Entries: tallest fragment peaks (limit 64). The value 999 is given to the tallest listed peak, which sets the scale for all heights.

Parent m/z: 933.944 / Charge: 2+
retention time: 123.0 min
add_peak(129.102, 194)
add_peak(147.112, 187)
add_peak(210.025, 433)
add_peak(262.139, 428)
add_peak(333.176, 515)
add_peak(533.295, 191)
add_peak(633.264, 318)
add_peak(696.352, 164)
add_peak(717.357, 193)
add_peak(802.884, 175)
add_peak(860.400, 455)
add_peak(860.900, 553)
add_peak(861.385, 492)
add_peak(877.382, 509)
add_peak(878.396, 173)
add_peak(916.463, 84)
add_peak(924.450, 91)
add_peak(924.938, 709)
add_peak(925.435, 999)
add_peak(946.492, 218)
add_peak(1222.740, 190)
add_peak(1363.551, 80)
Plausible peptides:
* GMGNGDNFKHLYSLADK: 0.90
Modifications: none
Monoisotopic mass: 1865.8730 Da
Bonds covered: 6 of 16
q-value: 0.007
From protein: Electron transfer flavoprotein subunit alpha (etfA, Q88F97)
Species: Pseudomonas putida
Order not fixed by the main ion series: G1-K9, H10-L11, S13-L14
Explained peaks:
add_peak(129.102, 194) "y1-H2O"
add_peak(147.112, 187) "y1"
add_peak(210.025, 433) "none"
add_peak(262.139, 428) "y2"
add_peak(333.176, 515) "y3"
add_peak(533.295, 191) "y5"
add_peak(633.264, 318) "none"
add_peak(696.352, 164) "y6"
add_peak(717.357, 193) "y12-NH3++"
add_peak(802.884, 175) "y14-NH3++"
add_peak(860.400, 455) "none"
add_peak(860.900, 553) "b16++"
add_peak(861.385, 492) "none"
add_peak(877.382, 509) "none"
add_peak(878.396, 173) "none"
add_peak(916.463, 84) "none"
add_peak(924.450, 91) "none"
add_peak(924.938, 709) "parent-H2O++"
add_peak(925.435, 999) "parent-NH3++"
add_peak(946.492, 218) "y8"
add_peak(1222.740, 190) "none"
add_peak(1363.551, 80) "none"

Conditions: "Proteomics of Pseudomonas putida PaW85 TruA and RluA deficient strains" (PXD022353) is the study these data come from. Taxonomy: Pseudomonas putida KT2440. Sample details: strain: PaW85 (KT2440 isogenic); material: whole cells; genotype: wild type; medium: M9 glucose + casamino acids; time: mid-log phase. Protein digestion was performed with trypsin. The spectra were recorded on LTQ Orbitrap XL.